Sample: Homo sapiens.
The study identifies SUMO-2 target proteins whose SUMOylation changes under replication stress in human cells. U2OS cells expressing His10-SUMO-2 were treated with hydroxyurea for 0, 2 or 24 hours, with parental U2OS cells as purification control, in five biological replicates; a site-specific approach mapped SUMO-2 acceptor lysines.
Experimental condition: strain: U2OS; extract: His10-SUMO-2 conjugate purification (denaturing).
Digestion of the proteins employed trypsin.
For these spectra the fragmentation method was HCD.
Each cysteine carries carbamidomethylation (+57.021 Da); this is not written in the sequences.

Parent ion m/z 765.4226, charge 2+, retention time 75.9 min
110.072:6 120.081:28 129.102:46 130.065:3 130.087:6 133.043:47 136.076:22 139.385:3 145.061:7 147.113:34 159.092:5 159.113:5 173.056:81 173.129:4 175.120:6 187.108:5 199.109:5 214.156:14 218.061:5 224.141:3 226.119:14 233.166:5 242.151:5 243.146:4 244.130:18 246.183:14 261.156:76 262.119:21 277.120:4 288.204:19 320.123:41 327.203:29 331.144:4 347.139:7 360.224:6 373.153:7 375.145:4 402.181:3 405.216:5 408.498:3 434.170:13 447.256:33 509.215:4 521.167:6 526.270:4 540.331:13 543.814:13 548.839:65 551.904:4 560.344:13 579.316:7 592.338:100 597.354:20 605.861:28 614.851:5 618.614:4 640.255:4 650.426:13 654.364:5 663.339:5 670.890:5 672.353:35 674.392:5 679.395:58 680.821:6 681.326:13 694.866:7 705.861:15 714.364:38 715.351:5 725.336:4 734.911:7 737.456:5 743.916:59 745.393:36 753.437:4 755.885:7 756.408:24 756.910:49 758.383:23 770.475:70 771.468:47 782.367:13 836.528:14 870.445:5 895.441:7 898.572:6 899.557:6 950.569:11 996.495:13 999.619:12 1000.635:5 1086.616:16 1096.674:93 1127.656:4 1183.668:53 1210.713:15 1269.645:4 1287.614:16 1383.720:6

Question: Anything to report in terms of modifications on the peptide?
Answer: Yes. Modification(s): carbamylation on the N-terminus.

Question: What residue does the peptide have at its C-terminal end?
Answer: Lysine, i.e. K.

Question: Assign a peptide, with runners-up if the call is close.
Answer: [Carbamyl]-EFNPTKPLLSVNK
Probability correct: 99%

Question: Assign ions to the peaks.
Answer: 120.081 (imm. F), 129.102 (y1-H2O), 130.087 (y1-NH3), 145.061 (a1), 147.113 (y1), 159.113 (int(SV-CO)), 173.056 (b1), 187.108 (int(SV)), 199.109 (int(PT)), 243.146 (y2-H2O), 244.130 (y2-NH3), 261.156 (y2), 262.119 (int(FN)), 320.123 (b2), 327.203 (int(PTK)), 360.224 (y3), 434.170 (b3), 447.256 (y4), 540.331 (y10-NH3 2+), 548.839 (y10 2+), 560.344 (y5), 597.354 (y11-NH3 2+), 605.861 (y11 2+), 650.426 (int(PTKPLL)), 679.395 (y12 2+), 756.408 (precursor-H2O 2+), 756.910 (precursor-NH3 2+), 770.475 (y7), 898.572 (y8), 999.619 (y9), 1096.674 (y10), 1210.713 (y11), 1383.720 (b12)

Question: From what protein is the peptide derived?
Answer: Ataxin-2-like protein (ATXN2L, Q8WWM7), residues 665 to 677.

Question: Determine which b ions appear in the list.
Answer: b1, b2, b3 and b12.